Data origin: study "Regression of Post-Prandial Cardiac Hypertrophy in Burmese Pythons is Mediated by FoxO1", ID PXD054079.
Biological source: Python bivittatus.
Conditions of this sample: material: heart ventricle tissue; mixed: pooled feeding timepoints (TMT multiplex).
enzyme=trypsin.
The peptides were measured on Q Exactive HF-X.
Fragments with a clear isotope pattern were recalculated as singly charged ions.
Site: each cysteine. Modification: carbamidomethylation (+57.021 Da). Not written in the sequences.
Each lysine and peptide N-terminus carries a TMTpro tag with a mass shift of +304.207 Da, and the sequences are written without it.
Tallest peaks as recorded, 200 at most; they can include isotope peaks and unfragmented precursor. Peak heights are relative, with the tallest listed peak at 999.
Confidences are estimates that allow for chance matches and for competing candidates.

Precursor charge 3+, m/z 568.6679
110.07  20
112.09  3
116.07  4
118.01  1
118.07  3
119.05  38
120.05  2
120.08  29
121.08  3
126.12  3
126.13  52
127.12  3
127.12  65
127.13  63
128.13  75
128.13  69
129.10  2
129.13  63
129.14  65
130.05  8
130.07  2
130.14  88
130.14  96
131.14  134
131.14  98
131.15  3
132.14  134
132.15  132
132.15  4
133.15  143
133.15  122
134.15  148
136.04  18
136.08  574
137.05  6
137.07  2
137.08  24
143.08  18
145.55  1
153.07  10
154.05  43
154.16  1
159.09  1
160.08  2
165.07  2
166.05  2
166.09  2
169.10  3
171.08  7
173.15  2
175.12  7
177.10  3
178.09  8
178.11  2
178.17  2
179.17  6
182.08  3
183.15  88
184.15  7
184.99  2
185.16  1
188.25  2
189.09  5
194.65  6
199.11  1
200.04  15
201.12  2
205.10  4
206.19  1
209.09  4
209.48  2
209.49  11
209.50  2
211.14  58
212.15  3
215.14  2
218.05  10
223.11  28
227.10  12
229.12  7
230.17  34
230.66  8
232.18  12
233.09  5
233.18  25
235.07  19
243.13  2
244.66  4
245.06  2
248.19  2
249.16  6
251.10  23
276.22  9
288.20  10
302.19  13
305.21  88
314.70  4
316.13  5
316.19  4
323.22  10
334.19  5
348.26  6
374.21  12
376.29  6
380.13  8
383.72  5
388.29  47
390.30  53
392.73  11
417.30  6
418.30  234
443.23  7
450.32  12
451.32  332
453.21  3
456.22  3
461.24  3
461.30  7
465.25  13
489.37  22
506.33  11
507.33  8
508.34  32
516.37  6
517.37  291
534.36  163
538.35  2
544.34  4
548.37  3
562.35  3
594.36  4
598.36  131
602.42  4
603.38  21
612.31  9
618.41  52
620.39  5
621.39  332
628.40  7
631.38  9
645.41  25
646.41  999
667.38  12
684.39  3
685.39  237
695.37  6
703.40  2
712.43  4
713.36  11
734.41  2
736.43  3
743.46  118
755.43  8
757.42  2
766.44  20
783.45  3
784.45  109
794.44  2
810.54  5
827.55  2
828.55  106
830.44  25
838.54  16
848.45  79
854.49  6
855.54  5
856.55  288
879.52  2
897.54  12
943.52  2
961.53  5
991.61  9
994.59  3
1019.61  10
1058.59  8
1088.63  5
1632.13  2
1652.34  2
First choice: LVEPLYSM(ox)K
Conf.: almost certain
Precursor error: -0.4 ppm
Backbone bonds with an ion: 8 of 8
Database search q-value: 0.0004
Source protein: Glucosamine-6-phosphate isomerase (GNPDA1, A0A9F2NWH2)
Protein positions: 265-273
Species: Python bivittatus
Observed mass: 1702.982 Da
Stretches of unproven order: none
Labelled peaks: 126.12 -> reporter, 126.13 -> reporter, 127.12 -> reporter, 127.12 -> reporter, 127.13 -> reporter, 128.13 -> reporter, 128.13 -> reporter, 129.13 -> reporter, 129.14 -> reporter, 130.14 -> reporter, 130.14 -> reporter, 131.14 -> reporter, 131.14 -> reporter, 131.15 -> reporter, 132.14 -> reporter, 132.15 -> reporter, 132.15 -> reporter, 133.15 -> reporter, 133.15 -> reporter, 134.15 -> reporter, 136.08 -> immonium Y, 137.08 -> immonium Y M+1, 183.15 -> internal PL-CO, 184.15 -> internal PL-CO M+1, 199.11 -> internal EP-CO, 201.12 -> internal VE-CO, 209.09 -> internal EP-H2O, 211.14 -> internal PL, 212.15 -> internal PL M+1, 223.11 -> internal YS-CO, 227.10 -> internal EP, 229.12 -> internal VE, 233.09 -> internal YS-H2O, 235.07 -> internal SM(ox), 251.10 -> internal YS, 305.21 -> cleaved tag, 334.19 -> y3-H2O 2+, 374.21 -> internal PLY, 390.30 -> a1, 418.30 -> b1, 451.32 -> y1, 461.24 -> internal PLYS, 489.37 -> a2, 517.37 -> b2, 534.36 -> y2-CH4SO, 598.36 -> y2, 618.41 -> a3, 621.39 -> y3-CH4SO, 628.40 -> b3-H2O, 646.41 -> b3, 667.38 -> y3-H2O, 685.39 -> y3, 743.46 -> b4, 784.45 -> y4-CH4SO, 828.55 -> a5, 830.44 -> y4-H2O, 838.54 -> b5-H2O, 848.45 -> y4, 856.55 -> b5, 897.54 -> y5-CH4SO, 943.52 -> y5-H2O, 961.53 -> y5, 991.61 -> a6, 994.59 -> y6-CH4SO, 1019.61 -> b6, 1058.59 -> y6, 1088.63 -> b7-H2O